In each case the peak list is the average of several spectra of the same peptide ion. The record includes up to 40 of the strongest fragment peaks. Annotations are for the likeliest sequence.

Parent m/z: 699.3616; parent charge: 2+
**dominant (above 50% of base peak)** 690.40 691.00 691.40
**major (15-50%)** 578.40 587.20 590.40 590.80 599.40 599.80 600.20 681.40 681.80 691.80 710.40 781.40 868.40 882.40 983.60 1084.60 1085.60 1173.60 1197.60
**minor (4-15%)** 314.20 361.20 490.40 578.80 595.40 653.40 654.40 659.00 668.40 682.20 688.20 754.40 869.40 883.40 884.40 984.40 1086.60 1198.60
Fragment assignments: 690.40 is parent-18^2; 599.40 is y10^2; 1084.60 is y9; 983.60 is y8; 1085.60 is y9 iso1; 868.40 is y7; 1197.60 is y10; 314.20 is b3; 653.40 is y5; 1198.60 is y10 iso1; 754.40 is y6; 984.40 is y8 iso1; 490.40 is y4; 361.20 is y3
Sequence: SLLTDNTYETLK
Confidence in the match: 99%
Intensity explained: 39%; Bonds covered: 8 of 11

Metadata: The sample under study is from Danio rerio. Fragment ions were generated by CID. MS2 resolution: low (0.5 m/z tolerance).